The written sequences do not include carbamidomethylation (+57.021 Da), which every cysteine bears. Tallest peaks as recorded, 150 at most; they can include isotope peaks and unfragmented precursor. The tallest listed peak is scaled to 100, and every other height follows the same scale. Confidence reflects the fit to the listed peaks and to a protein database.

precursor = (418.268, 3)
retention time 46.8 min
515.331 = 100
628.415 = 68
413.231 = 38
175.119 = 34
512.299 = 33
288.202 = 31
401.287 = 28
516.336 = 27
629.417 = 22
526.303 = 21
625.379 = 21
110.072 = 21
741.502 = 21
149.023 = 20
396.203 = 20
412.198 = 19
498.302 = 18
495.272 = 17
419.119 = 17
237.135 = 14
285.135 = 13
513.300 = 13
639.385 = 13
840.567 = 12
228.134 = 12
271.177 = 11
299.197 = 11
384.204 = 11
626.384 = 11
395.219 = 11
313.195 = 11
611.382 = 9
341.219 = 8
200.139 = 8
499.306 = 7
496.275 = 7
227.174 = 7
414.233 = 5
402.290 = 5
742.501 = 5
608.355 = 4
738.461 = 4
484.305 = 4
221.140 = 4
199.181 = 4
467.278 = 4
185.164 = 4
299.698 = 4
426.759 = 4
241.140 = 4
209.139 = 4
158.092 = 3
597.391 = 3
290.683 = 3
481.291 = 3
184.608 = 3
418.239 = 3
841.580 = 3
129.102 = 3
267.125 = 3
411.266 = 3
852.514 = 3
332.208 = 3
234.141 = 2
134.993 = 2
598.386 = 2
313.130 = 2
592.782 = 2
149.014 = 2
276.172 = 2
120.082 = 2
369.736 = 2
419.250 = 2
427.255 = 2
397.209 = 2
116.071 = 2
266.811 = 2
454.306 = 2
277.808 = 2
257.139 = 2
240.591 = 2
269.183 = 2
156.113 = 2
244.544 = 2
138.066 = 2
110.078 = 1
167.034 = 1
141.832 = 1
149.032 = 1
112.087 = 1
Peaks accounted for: 175.119 (y1 +R) | 288.202 (y2 +L) | 401.287 (y3 +I) | 515.331 (y4 +N) | 628.415 (y5 +L) | 741.502 (y6 +L) | 840.567 (y7 +V) | 276.172 (b2 +KF) | 413.231 (b3 +H) | 512.299 (b4 +V) | 625.379 (b5 +L) | 313.195 (b5++) | 738.461 (b6 +L) | 369.736 (b6++) | 852.514 (b7 +N) | 426.759 (b7++) | 158.092 (y1-NH3) | 271.177 (y2-NH3) | 498.302 (y4-NH3) | 611.382 (y5-NH3) | 395.219 (b3-H2O) | 396.203 (b3-NH3) | 495.272 (b4-NH3) | 608.355 (b5-NH3) | 484.305 (a4) | 597.391 (a5) | 199.181 (internal LL-CO) | 200.139 (internal LN-CO) | 209.139 (internal HV-CO) | 227.174 (internal LL) | 228.134 (internal LN) | 237.135 (internal HV) | 257.139 (internal FH-CO) | 285.135 (internal FH) | 341.219 (internal LLN) | 384.204 (internal FHV) | 454.306 (internal LLNI) | 110.072 (imm(H)) | 112.087 (imm(R-NH3)) | 120.082 (imm(F)) | 397.209 (b3-NH3 isotope) | 402.290 (y3 isotope) | 414.233 (b3 isotope) | 496.275 (b4-NH3 isotope) | 499.306 (y4-NH3 isotope) | 513.300 (b4 isotope) | 516.336 (y4 isotope) | 626.384 (b5 isotope) | 629.417 (y5 isotope) | 742.501 (y6 isotope)
Potential peptides:
1. KFHVLLNILR [0.99]
Modified residues: none
Elemental formula: C60H101N17O12
Theoretical neutral mass: 1251.7816 Da
Intensity explained: 80%
Protein: SKA complex subunit 1 (SKA1, Q96BD8)
Protein positions: 227-236
Organism: Homo sapiens
Observed mass: 1251.782 Da
Residues whose order the peaks leave open: K1-F2

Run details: Taxon: Homo sapiens. Proteolysis: trypsin. The method of fragmentation was HCD.